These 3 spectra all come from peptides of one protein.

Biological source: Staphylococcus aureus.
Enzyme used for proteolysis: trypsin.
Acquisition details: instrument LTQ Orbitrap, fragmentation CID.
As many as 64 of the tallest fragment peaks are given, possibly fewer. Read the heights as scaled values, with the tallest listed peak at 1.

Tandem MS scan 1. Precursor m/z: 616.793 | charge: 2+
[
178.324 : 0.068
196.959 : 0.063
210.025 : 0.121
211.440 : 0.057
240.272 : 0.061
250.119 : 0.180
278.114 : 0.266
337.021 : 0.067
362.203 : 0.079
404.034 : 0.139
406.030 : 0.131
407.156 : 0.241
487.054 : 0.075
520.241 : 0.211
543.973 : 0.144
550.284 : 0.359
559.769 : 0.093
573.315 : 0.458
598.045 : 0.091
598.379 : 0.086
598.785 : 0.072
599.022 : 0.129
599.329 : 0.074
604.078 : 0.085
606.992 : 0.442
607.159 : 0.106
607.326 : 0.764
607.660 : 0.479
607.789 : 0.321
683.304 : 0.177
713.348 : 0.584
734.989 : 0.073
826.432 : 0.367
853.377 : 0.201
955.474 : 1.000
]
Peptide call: NYELYSTGGTK (0.99)
Assigned peaks:
  362.20 y4+
  550.28 y6+
  713.35 y7+
  826.43 y8+
  955.47 y9+
  559.77 y10++
  278.11 b2+
  407.16 b3+
  520.24 b4+
  683.30 b5+
  853.38 b7-H2O+
  250.12 a2+
  607.79 prec-H2O++

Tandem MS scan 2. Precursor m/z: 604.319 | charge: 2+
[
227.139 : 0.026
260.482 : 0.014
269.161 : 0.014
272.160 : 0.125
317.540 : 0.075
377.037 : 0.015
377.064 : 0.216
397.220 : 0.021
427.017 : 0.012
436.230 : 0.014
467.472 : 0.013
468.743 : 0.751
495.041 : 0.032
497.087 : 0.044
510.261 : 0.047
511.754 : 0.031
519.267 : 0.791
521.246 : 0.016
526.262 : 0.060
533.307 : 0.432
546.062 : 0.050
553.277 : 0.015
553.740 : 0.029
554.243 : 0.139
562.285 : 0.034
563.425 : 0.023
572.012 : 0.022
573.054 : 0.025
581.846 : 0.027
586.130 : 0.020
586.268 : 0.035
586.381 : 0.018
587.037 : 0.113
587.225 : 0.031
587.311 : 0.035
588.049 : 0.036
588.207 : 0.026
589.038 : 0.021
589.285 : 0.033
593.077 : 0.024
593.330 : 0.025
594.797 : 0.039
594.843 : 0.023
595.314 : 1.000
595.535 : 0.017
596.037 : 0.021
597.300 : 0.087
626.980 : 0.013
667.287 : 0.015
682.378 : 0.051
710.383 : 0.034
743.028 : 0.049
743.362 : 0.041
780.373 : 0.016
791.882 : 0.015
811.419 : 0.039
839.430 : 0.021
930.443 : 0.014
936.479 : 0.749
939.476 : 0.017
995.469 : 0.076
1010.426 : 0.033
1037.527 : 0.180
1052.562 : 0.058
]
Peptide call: AVTPELAEQLH (0.99)
Assigned peaks:
  269.16 y2+
  397.22 y3+
  526.26 y4+
  597.30 y5+
  710.38 y6+
  839.43 y7+
  936.48 y8+
  468.74 y8++
  1037.53 y9+
  519.27 y9++
  272.16 b3+
  682.38 b7+
  811.42 b8+
  939.48 b9+
  1052.56 b10+
  510.26 y9-H2O++
  593.33 b6-H2O+
  595.31 prec-H2O++

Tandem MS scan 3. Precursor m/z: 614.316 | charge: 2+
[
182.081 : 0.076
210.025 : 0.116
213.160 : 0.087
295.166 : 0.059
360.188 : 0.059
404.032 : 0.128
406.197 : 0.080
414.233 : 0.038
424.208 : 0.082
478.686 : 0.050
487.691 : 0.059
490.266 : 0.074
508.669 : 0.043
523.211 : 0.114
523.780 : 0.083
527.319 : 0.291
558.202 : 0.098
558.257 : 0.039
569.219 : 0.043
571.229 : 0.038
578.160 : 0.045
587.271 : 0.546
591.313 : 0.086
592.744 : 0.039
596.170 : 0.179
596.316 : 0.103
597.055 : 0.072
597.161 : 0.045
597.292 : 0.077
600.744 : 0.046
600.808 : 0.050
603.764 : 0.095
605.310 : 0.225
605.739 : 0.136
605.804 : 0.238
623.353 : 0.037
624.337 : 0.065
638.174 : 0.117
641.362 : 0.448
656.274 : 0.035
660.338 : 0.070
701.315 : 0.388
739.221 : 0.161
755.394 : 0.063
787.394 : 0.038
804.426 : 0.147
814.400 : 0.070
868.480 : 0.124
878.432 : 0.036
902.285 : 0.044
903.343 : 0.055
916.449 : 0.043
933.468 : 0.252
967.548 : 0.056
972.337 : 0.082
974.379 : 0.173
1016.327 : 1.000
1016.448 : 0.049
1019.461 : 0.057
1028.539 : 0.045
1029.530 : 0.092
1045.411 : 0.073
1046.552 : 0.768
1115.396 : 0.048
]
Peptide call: ALTQLNYELY (0.99)
Assigned peaks:
  182.08 y1+
  295.17 y2+
  424.21 y3+
  587.27 y4+
  701.32 y5+
  814.40 y6+
  414.23 b4+
  527.32 b5+
  641.36 b6+
  804.43 b7+
  933.47 b8+
  1046.55 b9+
  406.20 y3-H2O+
  623.35 b6-H2O+
  624.34 b6-NH3+
  787.39 b7-NH3+
  916.45 b8-NH3+
  1028.54 b9-H2O+
  1029.53 b9-NH3+
  605.31 prec-H2O++
  605.80 prec-NH3++

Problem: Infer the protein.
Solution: Bifunctional purine biosynthesis protein PurH (purH, P67543).

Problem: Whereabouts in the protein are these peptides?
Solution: ALTQLNYELY (20-29), NYELYSTGGTK (25-35), AVTPELAEQLH (293-303).

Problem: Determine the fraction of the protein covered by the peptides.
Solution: Covered: 27 of 492 residues = 5%.